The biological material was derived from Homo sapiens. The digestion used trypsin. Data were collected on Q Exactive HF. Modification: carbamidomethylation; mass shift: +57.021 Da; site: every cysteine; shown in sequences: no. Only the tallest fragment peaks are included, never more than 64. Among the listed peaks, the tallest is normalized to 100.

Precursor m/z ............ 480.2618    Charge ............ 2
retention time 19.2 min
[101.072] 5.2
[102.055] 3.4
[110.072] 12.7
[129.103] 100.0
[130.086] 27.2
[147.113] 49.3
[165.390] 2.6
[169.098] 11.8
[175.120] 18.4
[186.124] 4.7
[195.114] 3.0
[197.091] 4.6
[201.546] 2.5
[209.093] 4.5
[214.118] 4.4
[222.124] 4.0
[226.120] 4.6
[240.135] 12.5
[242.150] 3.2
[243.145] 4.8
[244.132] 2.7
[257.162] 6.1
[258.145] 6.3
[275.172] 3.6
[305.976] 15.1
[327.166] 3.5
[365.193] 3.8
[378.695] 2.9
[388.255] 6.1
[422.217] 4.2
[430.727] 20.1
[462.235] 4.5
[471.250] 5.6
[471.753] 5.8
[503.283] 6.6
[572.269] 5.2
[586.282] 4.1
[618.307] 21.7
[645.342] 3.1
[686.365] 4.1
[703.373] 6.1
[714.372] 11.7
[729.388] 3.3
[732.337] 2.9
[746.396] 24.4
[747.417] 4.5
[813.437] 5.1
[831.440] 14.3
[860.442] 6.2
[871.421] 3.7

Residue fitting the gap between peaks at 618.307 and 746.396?
The spacing of 128.089 matches lysine (K), whose residue mass is 128.095.

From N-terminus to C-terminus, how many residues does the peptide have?
Residues: 8.

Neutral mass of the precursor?
Result 958.509 Da; calc: (m/z − 1.00728) × 2.

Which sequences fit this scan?
1) VNKDDIQK	very strong, 99%

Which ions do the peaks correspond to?
101.072 = Q immonium | 129.103 = y1-H2O | 130.086 = y1-NH3 | 147.113 = y1 | 186.124 = a2 | 197.091 = b2-NH3 | 214.118 = b2 | 242.150 = internal IQ | 243.145 = internal NK | 257.162 = y2-H2O | 258.145 = y2-NH3 | 275.172 = y2 | 365.193 = y6-NH3(2+) | 388.255 = y3 | 422.217 = y7-NH3(2+) | 430.727 = y7(2+) | 471.250 = parent-H2O(2+) | 471.753 = parent-NH3(2+) | 503.283 = y4 | 572.269 = b5 | 618.307 = y5 | 729.388 = y6-NH3 | 746.396 = y6 | 860.442 = y7

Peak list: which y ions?
y1, y2, y3, y4, y5, y6 and y7.

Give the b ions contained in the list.
b2 and b5.